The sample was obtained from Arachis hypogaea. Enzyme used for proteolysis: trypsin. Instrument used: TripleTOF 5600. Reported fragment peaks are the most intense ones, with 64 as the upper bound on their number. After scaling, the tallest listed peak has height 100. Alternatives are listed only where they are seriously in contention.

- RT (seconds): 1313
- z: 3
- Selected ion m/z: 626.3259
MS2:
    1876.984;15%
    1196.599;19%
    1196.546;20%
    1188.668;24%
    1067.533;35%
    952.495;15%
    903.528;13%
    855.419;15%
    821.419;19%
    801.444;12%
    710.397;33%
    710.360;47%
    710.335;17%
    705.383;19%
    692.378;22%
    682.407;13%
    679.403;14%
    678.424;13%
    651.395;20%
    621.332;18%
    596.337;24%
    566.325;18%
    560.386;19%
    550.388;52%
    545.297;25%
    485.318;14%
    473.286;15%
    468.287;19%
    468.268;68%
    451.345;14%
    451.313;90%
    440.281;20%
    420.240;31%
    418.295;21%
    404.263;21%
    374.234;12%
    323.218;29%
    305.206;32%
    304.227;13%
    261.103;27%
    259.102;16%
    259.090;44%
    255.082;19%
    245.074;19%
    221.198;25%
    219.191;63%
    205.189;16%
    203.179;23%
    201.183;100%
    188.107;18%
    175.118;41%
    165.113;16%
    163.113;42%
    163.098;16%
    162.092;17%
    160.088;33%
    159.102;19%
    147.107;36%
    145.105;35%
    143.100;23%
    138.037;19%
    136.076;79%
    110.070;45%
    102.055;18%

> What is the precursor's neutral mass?
Take the m/z, subtract 1.00728, multiply what remains by 3, and you get 1875.956 Da.

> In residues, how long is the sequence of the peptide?
10 residues in total.

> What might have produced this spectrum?
1. [iTRAQ8plex]-YQNIEDEMVK[iTRAQ8plex] - confident

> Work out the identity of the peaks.
451.313 y1, 550.388 y2, 468.268 b1, 596.337 b2, 952.495 b5, 1067.533 b6, 692.378 b3-H2O, 440.281 a1, 1876.984 parent, 102.055 imm(E), 136.076 imm(Y)

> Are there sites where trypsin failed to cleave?
The peptide contains none.

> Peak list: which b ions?
b1, b2, b5 and b6.

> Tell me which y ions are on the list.
y1 and y2.